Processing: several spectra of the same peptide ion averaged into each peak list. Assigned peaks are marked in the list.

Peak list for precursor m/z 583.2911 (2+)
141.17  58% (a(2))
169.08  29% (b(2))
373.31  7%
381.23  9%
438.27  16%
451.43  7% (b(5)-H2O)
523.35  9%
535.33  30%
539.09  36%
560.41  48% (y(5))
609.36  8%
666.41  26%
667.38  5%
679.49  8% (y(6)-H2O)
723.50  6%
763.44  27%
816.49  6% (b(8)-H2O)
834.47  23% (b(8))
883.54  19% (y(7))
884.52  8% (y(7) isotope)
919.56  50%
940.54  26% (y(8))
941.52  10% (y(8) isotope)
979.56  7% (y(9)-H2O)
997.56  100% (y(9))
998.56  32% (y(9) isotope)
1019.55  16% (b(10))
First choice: APGGWHIDGQK
Estimated confidence: firm, 99%
Alternative assignments: none in contention
Mods: none
Elemental formula: C52H76N16O15
Monoisotopic mass: 1164.5676 Da
Explained intensity: 63%
Residues whose order the peaks leave open: A1-P2, W5-H6, I7-D8, G9-Q10

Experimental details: organism=Zea mays. MS2 fragmentation method: HCD. Fragment masses are of low resolution, good to about 0.5 m/z.